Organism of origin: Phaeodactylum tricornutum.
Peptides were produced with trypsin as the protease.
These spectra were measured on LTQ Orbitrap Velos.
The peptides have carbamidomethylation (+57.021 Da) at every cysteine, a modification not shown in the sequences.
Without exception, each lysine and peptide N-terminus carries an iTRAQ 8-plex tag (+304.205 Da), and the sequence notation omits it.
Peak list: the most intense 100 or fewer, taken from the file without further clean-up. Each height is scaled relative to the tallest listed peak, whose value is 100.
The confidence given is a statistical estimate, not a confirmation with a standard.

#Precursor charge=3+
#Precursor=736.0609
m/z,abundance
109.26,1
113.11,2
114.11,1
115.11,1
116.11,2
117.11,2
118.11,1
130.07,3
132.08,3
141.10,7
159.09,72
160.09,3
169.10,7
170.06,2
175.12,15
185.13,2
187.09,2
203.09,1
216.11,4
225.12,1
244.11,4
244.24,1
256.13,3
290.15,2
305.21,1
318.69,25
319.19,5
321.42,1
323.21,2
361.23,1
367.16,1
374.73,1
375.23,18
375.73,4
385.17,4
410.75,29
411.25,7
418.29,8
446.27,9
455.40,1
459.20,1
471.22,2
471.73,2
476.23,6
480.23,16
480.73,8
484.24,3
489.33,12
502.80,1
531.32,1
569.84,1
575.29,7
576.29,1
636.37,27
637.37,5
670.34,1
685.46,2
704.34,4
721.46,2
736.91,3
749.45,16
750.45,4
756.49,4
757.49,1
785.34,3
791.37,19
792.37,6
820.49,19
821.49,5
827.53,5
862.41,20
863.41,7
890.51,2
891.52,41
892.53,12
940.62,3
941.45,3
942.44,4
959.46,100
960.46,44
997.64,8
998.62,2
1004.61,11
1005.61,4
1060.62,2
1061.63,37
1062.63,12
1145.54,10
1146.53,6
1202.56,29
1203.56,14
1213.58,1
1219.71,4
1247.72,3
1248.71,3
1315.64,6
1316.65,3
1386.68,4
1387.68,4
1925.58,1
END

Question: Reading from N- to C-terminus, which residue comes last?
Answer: Arginine [R].

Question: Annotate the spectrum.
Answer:
m/z 113.11: tag reporter
m/z 114.11: tag reporter
m/z 115.11: tag reporter
m/z 116.11: tag reporter
m/z 117.11: tag reporter
m/z 118.11: tag reporter
m/z 141.10: int. PA-CO
m/z 159.09: immonium W
m/z 160.09: immonium W 13C
m/z 169.10: int. PA
m/z 175.12: y1
m/z 185.13: int. LA
m/z 216.11: int. GW-CO
m/z 244.11: int. GW
m/z 256.13: int. PAS
m/z 290.15: y2
m/z 385.17: int. PASE
m/z 418.29: b1
m/z 459.20: y3-NH3
m/z 471.22: y8-H2O++
m/z 476.23: y3
m/z 480.23: y8++
m/z 480.73: y8++ 13C
m/z 484.24: int. PASEV
m/z 489.33: b2
m/z 575.29: y4
m/z 576.29: y4 13C
m/z 636.37: b3
m/z 637.37: b3 13C
m/z 685.46: b4-CH4SO
m/z 704.34: y5
m/z 721.46: a4
m/z 749.45: b4
m/z 750.45: b4 13C
m/z 756.49: b5-CH4SO
m/z 757.49: b5-CH4SO 13C
m/z 791.37: y6
m/z 792.37: y6 13C
m/z 820.49: b5
m/z 821.49: b5 13C
m/z 827.53: b6-CH4SO
m/z 862.41: y7
m/z 863.41: y7 13C
m/z 891.52: b6
m/z 892.53: b6 13C
m/z 940.62: b7-CH4SO
m/z 941.45: y8-H2O
m/z 942.44: y8-H2O 13C
m/z 959.46: y8
m/z 960.46: y8 13C
m/z 997.64: b8-CH4SO
m/z 1004.61: b7
m/z 1005.61: b7 13C
m/z 1061.63: b8
m/z 1062.63: b8 13C
m/z 1145.54: y9
m/z 1146.53: y9 13C
m/z 1202.56: y10
m/z 1203.56: y10 13C
m/z 1247.72: b9
m/z 1248.71: b9 13C
m/z 1315.64: y11
m/z 1316.65: y11 13C
m/z 1386.68: y12
m/z 1387.68: y12 13C

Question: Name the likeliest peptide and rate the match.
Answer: LAM[Oxidation]LAALGWPASEVWDR [almost certain, 99%]

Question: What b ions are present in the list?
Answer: b1, b2, b3, b4, b5, b6, b7, b8 and b9.

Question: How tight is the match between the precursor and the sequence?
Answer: Calculation gives m/z 736.0592, hence an error of +2.2 ppm.

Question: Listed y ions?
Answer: y1, y2, y3, y4, y5, y6, y7, y8, y9, y10, y11 and y12.